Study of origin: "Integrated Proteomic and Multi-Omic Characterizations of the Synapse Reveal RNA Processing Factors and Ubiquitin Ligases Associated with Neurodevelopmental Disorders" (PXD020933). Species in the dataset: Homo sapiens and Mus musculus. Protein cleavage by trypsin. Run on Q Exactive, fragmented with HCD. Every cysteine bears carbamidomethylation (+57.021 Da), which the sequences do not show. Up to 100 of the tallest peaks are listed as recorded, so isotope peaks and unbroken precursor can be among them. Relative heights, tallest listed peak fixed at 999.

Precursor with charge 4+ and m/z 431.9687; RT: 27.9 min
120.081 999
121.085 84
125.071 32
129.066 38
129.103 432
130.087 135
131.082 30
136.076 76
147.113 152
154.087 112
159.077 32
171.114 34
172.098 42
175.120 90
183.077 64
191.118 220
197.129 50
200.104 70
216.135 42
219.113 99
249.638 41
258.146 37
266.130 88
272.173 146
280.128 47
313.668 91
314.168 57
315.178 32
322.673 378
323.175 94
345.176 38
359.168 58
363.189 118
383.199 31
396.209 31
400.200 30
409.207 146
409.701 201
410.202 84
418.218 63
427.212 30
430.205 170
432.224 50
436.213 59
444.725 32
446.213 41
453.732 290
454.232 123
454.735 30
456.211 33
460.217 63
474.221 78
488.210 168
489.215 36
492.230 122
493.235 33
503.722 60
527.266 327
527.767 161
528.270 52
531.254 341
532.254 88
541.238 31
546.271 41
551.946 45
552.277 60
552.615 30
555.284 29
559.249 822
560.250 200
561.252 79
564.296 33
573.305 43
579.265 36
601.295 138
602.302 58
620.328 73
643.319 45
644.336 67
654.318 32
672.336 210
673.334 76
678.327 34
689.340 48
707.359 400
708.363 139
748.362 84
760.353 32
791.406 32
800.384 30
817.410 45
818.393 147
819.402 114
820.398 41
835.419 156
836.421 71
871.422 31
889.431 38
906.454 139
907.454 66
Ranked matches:
1) ASRDEIFAQSKESEK (99%)
Monoisotopic mass: 1723.8377 Da; Mass error: +4.6 ppm; Bond coverage: 13 of 14; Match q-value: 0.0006; Observed mass: 1723.846 Da
Assigned peaks: 120.08 is imm F | 121.09 is imm F 13C | 129.10 is y1-H2O | 130.09 is y1-NH3 | 131.08 is a2 | 147.11 is y1 | 159.08 is b2 | 191.12 is internal-FA-CO | 200.10 is internal-AQ | 216.14 is internal-SK | 219.11 is internal-FA | 258.15 is y2-H2O | 280.13 is b5++ | 315.18 is b3 | 345.18 is y3-H2O | 359.17 is internal-SRD | 363.19 is y3 | 409.21 is y7-H2O++ | 409.70 is y7-NH3++ | 410.20 is y7-NH3++ 13C | 430.21 is b4 | 444.73 is y8-H2O++ | 453.73 is y8++ | 454.23 is y8++ 13C | 454.74 is y8++ 13C2 | 474.22 is y4-H2O | 488.21 is internal-SRDE | 489.22 is internal-SRDE 13C | 492.23 is y4 | 493.24 is y4 13C | 527.27 is y9++ | 527.77 is y9++ 13C | 528.27 is y9++ 13C2 | 531.25 is a5 | 532.25 is a5 13C | 541.24 is b5-H2O | 551.95 is y14+++ | 552.28 is y14+++ 13C | 552.62 is y14+++ 13C2 | 559.25 is b5 | 560.25 is b5 13C | 561.25 is b5 13C2 | 620.33 is y5 | 644.34 is a6 | 654.32 is b6-H2O | 672.34 is b6 | 673.33 is b6 13C | 707.36 is y6 | 708.36 is y6 13C | 817.41 is y7-H2O | 818.39 is y7-NH3 | 819.40 is y7-NH3 13C | 820.40 is y7-NH3 13C2 | 835.42 is y7 | 836.42 is y7 13C | 889.43 is y8-NH3 | 906.45 is y8 | 907.45 is y8 13C